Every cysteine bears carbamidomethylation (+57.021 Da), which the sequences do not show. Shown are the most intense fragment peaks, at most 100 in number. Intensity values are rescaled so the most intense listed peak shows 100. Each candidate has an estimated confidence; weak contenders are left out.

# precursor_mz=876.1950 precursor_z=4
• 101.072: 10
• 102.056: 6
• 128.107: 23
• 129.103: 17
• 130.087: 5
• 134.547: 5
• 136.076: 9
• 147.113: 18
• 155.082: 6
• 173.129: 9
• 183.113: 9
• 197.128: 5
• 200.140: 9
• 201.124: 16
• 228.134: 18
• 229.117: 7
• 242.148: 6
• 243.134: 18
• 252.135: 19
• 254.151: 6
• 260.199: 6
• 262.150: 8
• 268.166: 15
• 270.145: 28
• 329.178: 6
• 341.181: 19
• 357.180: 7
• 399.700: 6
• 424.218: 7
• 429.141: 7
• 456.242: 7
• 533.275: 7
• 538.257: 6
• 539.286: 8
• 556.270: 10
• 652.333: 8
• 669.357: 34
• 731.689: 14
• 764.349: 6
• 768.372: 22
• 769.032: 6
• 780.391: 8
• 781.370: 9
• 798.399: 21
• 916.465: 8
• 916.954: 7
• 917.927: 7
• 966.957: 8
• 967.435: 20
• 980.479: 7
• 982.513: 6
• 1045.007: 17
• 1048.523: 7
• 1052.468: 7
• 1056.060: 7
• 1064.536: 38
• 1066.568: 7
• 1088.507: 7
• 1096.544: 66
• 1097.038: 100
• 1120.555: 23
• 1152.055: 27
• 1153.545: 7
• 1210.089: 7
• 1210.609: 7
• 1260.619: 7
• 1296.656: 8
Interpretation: [+42.0106]-LNATNIELATVQPGQNFHM[+15.9949]FTKEELEEVIK (0.25); alternatively [+42.0106]-LNATNIELATVQP[+15.9949]GQNFHMFTKEELEEVIK (0.05); alternatively anything else (0.70)
The doubt is over which residue is modified.
Annotated peaks for the leading candidate: Q immonium = 101.07, E immonium = 102.06, a1 = 128.11, y1-18 = 129.10, y1-17 = 130.09, y1 = 147.11, a2 = 242.15, b2-18 = 252.14, y2 = 260.20, b2 = 270.15, b3 = 341.18, b4-18 = 424.22, b5-18 = 538.26, b5 = 556.27, b6-17 = 652.33, b6 = 669.36, b7-18 = 780.39, b7-17 = 781.37, b7 = 798.40, b9 = 982.51, b27^3+ = 1048.52, y18-64^2+ = 1064.54, y18^2+ = 1096.54, y18^2+ M+1 = 1097.04, y19-17^2+ = 1152.06, y20^2+ = 1210.09, y21^2+ = 1260.62

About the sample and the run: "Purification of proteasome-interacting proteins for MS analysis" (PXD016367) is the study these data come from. Origin (species): Homo sapiens. Formaldehyde cross-linking, lysis with bortezomib, anti-FLAG agarose pull-down, 3xFLAG peptide elution, decrosslinking in LDS buffer, short SDS-PAGE, in-gel trypsin digestion, LC-MS/MS on Q Exactive. Sample details: strain: HCT116; material: cells; genotype: PSMD6-EGFP-3xFLAG knock-in (homozygous); treatment: formaldehyde cross-linking 0.2%; extract: anti-FLAG pull-down, FLAG peptide elution. The enzyme used for digestion was trypsin. Mass spectrometer Q Exactive, fragmentation HCD.